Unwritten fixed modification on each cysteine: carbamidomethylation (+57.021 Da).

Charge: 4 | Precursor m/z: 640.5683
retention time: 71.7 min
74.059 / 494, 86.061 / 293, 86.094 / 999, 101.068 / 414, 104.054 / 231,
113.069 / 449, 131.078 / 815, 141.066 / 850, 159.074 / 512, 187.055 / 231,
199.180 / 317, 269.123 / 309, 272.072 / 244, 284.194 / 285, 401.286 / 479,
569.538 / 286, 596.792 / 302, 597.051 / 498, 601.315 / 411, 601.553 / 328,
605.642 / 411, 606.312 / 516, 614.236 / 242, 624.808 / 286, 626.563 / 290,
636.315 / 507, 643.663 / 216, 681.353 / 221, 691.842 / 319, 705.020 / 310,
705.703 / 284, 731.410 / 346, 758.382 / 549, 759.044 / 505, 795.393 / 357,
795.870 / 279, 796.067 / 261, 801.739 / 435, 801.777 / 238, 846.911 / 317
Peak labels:
  401.286 y3
  731.410 y7
  605.642 y16^3
  681.353 y18^3
  705.020 y19^3
  758.382 y20^3
  159.074 b2
  141.066 b2-H2O
  269.123 b3-H2O
  614.236 b6-H2O
  636.315 precursor-NH3^4
  74.059 imm(T)
  86.094 imm(L/I)
Likeliest peptide: GTQCANIVEHFGYTHLSAGDLLR
P(correct): 90%
Other candidates: none
PTMs: only the fixed ones
Molecular formula: C111H171N33O35S
Mass error: +4.1 ppm
Explained intensity: 40%
Backbone bonds with an ion: 7 of 22
Protein: UMP-CMP kinase (L484_023892, W9RFW9)
Observed mass: 2558.244 Da
Residues the ladder does not order: G1-T2, N6-I7, V8-L16, S17-D20, L21-R23

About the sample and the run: The sample was prepared from Morus alba. Enzyme: trypsin. Which instrument and fragmentation? 6550 iFunnel Q-TOF LC/MS and CID.